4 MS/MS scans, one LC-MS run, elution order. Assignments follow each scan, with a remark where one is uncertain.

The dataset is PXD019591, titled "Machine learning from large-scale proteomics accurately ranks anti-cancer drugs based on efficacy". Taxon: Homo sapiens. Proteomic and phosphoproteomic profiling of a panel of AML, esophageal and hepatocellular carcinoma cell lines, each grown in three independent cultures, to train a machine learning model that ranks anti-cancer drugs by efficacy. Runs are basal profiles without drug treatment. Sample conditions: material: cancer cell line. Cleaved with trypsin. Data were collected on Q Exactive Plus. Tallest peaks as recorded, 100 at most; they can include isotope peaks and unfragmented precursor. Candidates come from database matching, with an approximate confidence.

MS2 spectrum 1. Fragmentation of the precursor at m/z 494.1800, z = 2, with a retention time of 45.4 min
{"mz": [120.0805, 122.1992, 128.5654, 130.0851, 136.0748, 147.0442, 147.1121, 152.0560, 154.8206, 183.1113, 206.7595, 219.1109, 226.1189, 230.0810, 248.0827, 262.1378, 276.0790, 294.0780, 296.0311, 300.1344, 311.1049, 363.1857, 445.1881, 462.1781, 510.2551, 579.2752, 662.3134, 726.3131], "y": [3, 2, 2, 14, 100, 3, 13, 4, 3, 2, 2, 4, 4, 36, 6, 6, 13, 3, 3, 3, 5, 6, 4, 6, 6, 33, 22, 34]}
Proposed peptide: YM[Oxidation]S[Phospho]FTDK
ID confidence: 99%
Alternative assignments: n/a
Formula: C40H59N8O17PS
Precursor error: -0.2 ppm
Bond coverage: 5 of 6
Fragment annotation: 120.0805 imm(F); 130.0851 y(1)-NH3; 136.0748 imm(Y); 147.1121 y(1); 262.1378 y(2); 311.1049 b(2); 363.1857 y(3); 445.1881 precursor-H3PO4++; 462.1781 precursor-CH4SO++; 510.2551 y(4); 579.2752 y(5)-H3PO4; 726.3131 y(6)-H3PO4

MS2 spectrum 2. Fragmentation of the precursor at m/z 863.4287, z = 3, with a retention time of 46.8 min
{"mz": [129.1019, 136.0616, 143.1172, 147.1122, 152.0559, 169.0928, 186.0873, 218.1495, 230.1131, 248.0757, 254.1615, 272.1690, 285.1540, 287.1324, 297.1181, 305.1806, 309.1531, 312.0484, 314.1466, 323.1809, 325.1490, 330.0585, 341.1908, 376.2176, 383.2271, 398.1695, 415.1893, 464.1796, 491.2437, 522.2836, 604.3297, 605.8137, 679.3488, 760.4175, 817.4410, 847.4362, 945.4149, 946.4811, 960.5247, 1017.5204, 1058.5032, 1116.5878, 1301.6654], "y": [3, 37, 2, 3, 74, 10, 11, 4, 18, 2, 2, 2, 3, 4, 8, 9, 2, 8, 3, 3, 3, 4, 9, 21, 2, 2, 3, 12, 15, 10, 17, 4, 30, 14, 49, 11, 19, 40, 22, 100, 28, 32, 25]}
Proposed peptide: SPRPTS[Phospho]APAITQGQVAEGGVLDASAK
ID confidence: 60%
Alternative assignments: SPRPT[Phospho]SAPAITQGQVAEGGVLDASAK 25%; S[Phospho]PRPTSAPAITQGQVAEGGVLDASAK 15%
The doubt is over which residue is modified.
Fragment annotation (best match): 129.1019 y(1)-H2O; 147.1122 y(1); 186.0873 internal-QG; 218.1495 y(2); 230.1131 internal-TQ; 254.1615 internal-PR; 285.1540 internal-GQV; 287.1324 internal-TQG; 305.1806 y(3); 314.1466 internal-QGQ; 323.1809 b(3)-H2O; 341.1908 b(3); 376.2176 y(4); 383.2271 internal-PAIT; 415.1893 internal-TQGQ; 491.2437 y(5); 604.3297 y(6); 679.3488 b(7)-H3PO4; 760.4175 y(8); 817.4410 y(9); 847.4362 b(9)-H3PO4; 945.4149 b(9); 946.4811 y(10); 960.5247 b(10)-H3PO4; 1017.5204 y(11); 1058.5032 b(10); 1116.5878 y(12); 1301.6654 y(14)

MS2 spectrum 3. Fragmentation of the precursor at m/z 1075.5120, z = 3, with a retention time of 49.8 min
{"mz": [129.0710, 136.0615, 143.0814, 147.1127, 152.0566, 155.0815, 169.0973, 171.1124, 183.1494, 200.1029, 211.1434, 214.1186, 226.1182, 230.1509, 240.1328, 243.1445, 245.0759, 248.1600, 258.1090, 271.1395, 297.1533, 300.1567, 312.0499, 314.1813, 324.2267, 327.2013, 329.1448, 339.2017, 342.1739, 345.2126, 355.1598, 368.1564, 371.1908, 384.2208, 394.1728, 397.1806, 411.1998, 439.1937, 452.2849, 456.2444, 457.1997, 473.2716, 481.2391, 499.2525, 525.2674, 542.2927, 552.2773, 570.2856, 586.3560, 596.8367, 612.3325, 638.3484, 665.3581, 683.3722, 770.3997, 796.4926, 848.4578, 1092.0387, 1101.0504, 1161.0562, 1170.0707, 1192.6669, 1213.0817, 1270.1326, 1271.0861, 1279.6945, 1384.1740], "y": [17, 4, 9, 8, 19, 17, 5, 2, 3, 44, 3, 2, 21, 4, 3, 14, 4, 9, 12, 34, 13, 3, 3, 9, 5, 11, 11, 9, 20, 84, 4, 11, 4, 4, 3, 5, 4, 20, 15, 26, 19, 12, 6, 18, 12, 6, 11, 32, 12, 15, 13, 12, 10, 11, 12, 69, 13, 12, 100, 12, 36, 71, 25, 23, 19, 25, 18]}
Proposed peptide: GAAAADLLSSS[Phospho]PESQHGGTQSPGGGQPLLQPTK
ID confidence: 65%
Alternative assignments: GAAAADLLSS[Phospho]SPESQHGGTQSPGGGQPLLQPTK 15%; GAAAADLLS[Phospho]SSPESQHGGTQSPGGGQPLLQPTK 10%
The doubt is over which residue is modified.
Fragment annotation (best match): 143.0814 internal-AA; 147.1127 y(1); 155.0815 internal-PG; 183.1494 internal-PL-CO; 200.1029 b(3); 211.1434 internal-PL; 214.1186 internal-AAA; 226.1182 internal-QP; 230.1509 y(2)-H2O; 243.1445 a(4); 248.1600 y(2); 258.1090 internal-AAD; 271.1395 b(4); 300.1567 internal-ADL; 314.1813 a(5); 324.2267 internal-PLL; 327.2013 y(3)-H2O; 329.1448 internal-AAAD; 339.2017 internal-QPL; 342.1739 b(5); 345.2126 y(3); 371.1908 internal-AADL; 397.1806 internal-PGGGQ; 439.1937 b(6)-H2O; 452.2849 internal-QPLL; 456.2444 y(4)-NH3; 457.1997 b(6); 473.2716 y(4); 542.2927 a(7); 552.2773 b(7)-H2O; 570.2856 b(7); 586.3560 y(5); 596.8367 y(12)++; 665.3581 b(8)-H2O; 683.3722 b(8); 770.3997 b(9); 796.4926 y(7); 1092.0387 y(22)-H2O++; 1101.0504 y(22)++; 1192.6669 y(12); 1279.6945 y(13)

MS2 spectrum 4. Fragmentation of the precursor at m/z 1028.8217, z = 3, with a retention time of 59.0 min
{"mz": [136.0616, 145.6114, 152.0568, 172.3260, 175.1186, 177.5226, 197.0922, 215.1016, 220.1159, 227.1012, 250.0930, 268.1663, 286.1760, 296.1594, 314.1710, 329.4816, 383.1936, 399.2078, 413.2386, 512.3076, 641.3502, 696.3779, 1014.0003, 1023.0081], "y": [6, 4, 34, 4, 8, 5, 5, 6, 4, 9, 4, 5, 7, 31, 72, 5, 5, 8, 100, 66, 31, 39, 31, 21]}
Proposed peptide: [Acetyl]-ATVVVEATEPEPSGSIANPAASTS[Phospho]PSLSHR
ID confidence: 60%
Alternative assignments: [Acetyl]-ATVVVEATEPEPSGSIANPAAS[Phospho]TSPSLSHR 15%; [Acetyl]-ATVVVEATEPEPSGSIANPAAST[Phospho]SPSLSHR 5%
The doubt is over which residue is modified.
Fragment annotation (best match): 175.1186 y(1); 197.0922 b(2)-H2O; 215.1016 b(2); 227.1012 internal-EP; 286.1760 a(3); 296.1594 b(3)-H2O; 314.1710 b(3); 399.2078 y(3); 413.2386 b(4); 512.3076 b(5); 641.3502 b(6); 696.3779 y(6); 1023.0081 y(21)-H3PO4++